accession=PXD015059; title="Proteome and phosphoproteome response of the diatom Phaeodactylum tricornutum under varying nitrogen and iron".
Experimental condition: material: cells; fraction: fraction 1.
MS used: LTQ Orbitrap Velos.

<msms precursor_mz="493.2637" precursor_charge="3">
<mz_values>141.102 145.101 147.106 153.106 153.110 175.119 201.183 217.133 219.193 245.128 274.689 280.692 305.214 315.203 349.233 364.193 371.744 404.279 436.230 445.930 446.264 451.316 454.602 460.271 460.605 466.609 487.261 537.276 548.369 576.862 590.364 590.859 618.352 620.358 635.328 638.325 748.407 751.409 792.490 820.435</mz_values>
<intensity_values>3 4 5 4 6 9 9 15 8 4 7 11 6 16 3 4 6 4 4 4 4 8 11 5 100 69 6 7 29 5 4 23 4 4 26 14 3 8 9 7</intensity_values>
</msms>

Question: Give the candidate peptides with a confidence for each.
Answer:
1. (+304.21)-VRS(+79.97)ITTFNR - 99%

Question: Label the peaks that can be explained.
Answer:
prec-H3PO4+++: 460.605
b3-H3PO4++: 315.203
y5: 638.325
b2++: 280.692
y1: 175.119
y6: 751.409
y4: 537.276
y7-H3PO4: 820.435
intact tag: 305.214
prec-H2O+++: 487.261
b4-H3PO4++: 371.744
b3++: 364.193
b1: 404.279
y3: 436.230